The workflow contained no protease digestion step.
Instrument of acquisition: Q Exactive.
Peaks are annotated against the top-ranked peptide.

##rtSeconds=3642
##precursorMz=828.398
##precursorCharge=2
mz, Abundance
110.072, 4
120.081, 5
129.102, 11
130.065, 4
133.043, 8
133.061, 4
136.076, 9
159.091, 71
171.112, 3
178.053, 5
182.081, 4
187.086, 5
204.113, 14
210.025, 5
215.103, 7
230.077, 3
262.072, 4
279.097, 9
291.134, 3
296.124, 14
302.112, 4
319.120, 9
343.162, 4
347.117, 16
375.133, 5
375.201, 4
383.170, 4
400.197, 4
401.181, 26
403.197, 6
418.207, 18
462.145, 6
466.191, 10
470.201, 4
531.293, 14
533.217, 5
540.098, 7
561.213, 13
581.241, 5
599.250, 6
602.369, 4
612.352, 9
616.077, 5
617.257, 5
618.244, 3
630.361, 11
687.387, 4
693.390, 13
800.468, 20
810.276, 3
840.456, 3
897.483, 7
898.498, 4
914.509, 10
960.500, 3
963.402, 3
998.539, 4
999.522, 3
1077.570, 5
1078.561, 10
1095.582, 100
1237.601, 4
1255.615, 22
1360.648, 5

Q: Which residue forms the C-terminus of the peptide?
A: That is tyrosine (Y).

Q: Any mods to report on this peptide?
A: Yes, it has carbamidomethylation on C4.

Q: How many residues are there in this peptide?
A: It contains 14 residues.

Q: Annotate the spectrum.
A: 182.081 -> y1+ +Y, 296.124 -> y2+ +N, 693.390 -> y6+, 840.456 -> y7+ +F, 897.483 -> y8+ +G, 998.539 -> y9+ +T, 1095.582 -> y10+ +P, 1255.615 -> y11+ +C[Carbamidomethyl], 215.103 -> b2+ +VD, 401.181 -> b3+ +W, 561.213 -> b4+ +C[Carbamidomethyl], 963.402 -> b8+, 279.097 -> y2-NH3+, 1077.570 -> y10-H2O+, 1078.561 -> y10-NH3+, 1237.601 -> y11-H2O+, 383.170 -> b3-H2O+, 533.217 -> a4+, 171.112 -> int(GI), 302.112 -> int(DW), 319.120 -> int(WC[Carbamidomethyl]-CO), 347.117 -> int(WC[Carbamidomethyl]), 403.197 -> int(PTGF), 462.145 -> int(DWC[Carbamidomethyl]), 531.293 -> int(PTGFK), 630.361 -> int(PTGFKV), 120.081 -> imm. F, 133.043 -> imm. C(cam), 136.076 -> imm. Y, 159.091 -> imm. W

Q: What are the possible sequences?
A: VDWC[Carbamidomethyl]PTGFKVGINY
Estimated confidence: very strong
Alternatives: -

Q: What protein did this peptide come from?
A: Tubulin alpha-1A chain (TUBA1A, Q71U36), residues 344 to 357 (other genes whose proteins hold it: 6).